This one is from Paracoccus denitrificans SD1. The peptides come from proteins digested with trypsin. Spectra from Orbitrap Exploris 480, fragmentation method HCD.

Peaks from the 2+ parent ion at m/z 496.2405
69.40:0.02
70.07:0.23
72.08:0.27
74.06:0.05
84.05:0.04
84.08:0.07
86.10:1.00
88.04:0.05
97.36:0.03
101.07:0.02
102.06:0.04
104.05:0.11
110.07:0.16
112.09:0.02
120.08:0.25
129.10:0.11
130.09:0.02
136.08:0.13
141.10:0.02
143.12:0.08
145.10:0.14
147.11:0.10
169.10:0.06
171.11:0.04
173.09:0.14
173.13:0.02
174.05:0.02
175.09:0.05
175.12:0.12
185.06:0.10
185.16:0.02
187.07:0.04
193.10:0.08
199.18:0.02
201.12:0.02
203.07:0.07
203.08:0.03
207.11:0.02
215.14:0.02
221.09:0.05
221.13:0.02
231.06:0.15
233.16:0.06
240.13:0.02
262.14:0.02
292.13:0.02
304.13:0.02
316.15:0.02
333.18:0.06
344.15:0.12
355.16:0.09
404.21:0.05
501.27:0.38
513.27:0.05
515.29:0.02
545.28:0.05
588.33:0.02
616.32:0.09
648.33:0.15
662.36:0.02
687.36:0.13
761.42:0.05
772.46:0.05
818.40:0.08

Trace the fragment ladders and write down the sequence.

Precursor at m/z 496.2405 and 2+, hence neutral mass 990.466 Da.

The y ladder begins at 19.018 (water plus a proton) and is read from the C-terminus:
y1 147.11: +128.09 = K
y2 262.14: +115.03 = D
y3 333.18: +71.04 = A
y4 404.21: +71.03 = A
y5 501.27: +97.06 = P
y6 648.33: +147.06 = F
y7 761.42: +113.09 = L/I
Taking the last y ion from MH+ leaves 230.05 = maybe D + D

b series, N-terminal residue first, counted from a proton (1.007):
b2 231.06: +230.05 = maybe D + D
b3 344.15: +113.09 = L/I

Sequence with mass gaps: [gap 230.05]LFPAADK. Each L may be isoleucine.

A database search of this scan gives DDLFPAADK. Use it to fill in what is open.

DD weighs 230.054, for the gap of 230.05.
The whole peptide comes to 990.466 Da, against 990.466 measured.

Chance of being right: 99%
Peak identities: 70.07 is imm P; 84.08 is imm K-NH3; 86.10 is imm L/I; 88.04 is a1; 120.08 is imm F; 129.10 is y1-H2O; 130.09 is y1-NH3; 141.10 is internal-PA-CO; 147.11 is y1; 169.10 is internal-PA; 187.07 is internal-AD; 203.07 is a2; 231.06 is b2; 240.13 is internal-PAA; 262.14 is y2; 316.15 is a3; 333.18 is y3; 344.15 is b3; 355.16 is internal-PAAD; 404.21 is y4; 501.27 is y5; 648.33 is y6; 761.42 is y7